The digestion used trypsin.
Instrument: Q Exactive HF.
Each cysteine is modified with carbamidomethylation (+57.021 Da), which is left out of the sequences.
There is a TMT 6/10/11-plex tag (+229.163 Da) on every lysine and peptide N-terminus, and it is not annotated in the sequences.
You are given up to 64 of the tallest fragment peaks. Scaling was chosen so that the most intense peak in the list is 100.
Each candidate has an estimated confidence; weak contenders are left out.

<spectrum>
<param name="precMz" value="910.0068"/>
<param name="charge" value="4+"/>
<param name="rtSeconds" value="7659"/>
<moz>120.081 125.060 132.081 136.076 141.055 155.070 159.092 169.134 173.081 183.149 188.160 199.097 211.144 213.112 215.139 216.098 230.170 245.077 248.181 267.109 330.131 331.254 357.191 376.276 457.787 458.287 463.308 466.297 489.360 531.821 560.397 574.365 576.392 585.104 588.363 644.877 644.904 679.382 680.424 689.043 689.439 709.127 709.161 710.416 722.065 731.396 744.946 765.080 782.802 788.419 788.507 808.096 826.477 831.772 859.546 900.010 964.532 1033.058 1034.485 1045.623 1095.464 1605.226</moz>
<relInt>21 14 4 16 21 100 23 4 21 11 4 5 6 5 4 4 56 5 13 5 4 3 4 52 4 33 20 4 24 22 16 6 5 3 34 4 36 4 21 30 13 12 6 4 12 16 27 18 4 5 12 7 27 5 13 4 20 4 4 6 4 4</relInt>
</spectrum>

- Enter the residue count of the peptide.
  25 residues.

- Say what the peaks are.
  {"immonium F": 120.081, "immonium Y": 136.076, "immonium W": 159.092, "tag ion": 230.170, "int. EH": 267.109, "int. EEA": 330.131, "int. AVW": 357.191, "y1": 376.276, "b4²⁺": 458.287, "y2": 489.360, "b5²⁺": 531.821, "y3": 560.397, "b6²⁺": 588.363, "b7²⁺": 644.904, "b8²⁺": 680.424, "b13³⁺": 689.043, "y4": 689.439, "b14³⁺": 722.065, "b9²⁺": 744.946, "b15³⁺": 765.080, "y5": 788.507, "b16³⁺": 808.096, "b10²⁺": 826.477, "b17³⁺": 831.772, "y6": 859.546, "b11²⁺": 900.010, "b12²⁺": 964.532, "b13²⁺": 1033.058, "y7": 1045.623}

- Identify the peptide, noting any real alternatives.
  1. KNVDFLIAEYFEHVEEAVWAVEALK (99%)

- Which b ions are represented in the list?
  b4, b5, b6, b7, b8, b9, b10, b11, b12, b13, b14, b15, b16 and b17.

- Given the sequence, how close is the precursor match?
  The mass error is +3.7 ppm, as the calculated m/z is 910.0035.

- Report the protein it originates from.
  Betaine--homocysteine S-methyltransferase 1 (Bhmt, O35490), residues 151 to 175.

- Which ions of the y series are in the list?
  y1, y2, y3, y4, y5, y6 and y7.